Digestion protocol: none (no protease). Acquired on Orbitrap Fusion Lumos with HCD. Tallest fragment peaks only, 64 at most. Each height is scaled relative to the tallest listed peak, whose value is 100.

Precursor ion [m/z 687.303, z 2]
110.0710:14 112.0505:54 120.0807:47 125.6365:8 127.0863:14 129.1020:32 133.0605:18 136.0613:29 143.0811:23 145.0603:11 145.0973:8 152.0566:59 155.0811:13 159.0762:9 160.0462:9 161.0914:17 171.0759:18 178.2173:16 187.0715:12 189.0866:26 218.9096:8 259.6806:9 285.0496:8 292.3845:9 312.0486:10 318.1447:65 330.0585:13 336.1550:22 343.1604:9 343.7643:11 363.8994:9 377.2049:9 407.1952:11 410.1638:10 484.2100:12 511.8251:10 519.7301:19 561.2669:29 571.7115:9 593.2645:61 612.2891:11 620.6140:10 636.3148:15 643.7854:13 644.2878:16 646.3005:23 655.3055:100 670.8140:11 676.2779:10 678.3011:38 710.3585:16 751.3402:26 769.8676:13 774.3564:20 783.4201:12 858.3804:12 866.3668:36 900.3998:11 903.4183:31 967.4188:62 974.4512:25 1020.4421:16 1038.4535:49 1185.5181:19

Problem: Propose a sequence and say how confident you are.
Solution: {"STFATDDRKEGM(ox)": "very strong, 98%"}

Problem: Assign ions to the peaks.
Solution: y5 = 636.31 | y6 = 751.34 | y7 = 866.37 | y8 = 967.42 | y8^2 = 484.21 | y9 = 1038.45 | y9^2 = 519.73 | y10 = 1185.52 | y10^2 = 593.26 | y11^2 = 643.79 | b2 = 189.09 | b3 = 336.16 | b4 = 407.20 | y2-CH4SO = 159.08 | y8-CH4SO = 903.42 | y9-CH4SO = 974.45 | y9-H2O = 1020.44 | y10-CH4SO^2 = 561.27 | b2-H2O = 171.08 | b3-H2O = 318.14 | a2 = 161.09 | parent-CH4SO^2 = 655.31 | parent-H2O^2 = 678.30 | int EG = 187.07 | imm. F = 120.08 | y11^2 isotope = 644.29

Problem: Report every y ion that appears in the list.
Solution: y5, y6, y7, y8, y9, y10 and y11.

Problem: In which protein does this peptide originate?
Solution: Enoyl-CoA hydratase, mitochondrial (ECHS1, P30084), residues 265 to 276.

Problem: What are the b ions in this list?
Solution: b2, b3 and b4.

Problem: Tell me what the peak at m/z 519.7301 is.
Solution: Peak m/z 519.7301 -> y9^2: the last 9 residues (ATDDRKEGM), charge 2+.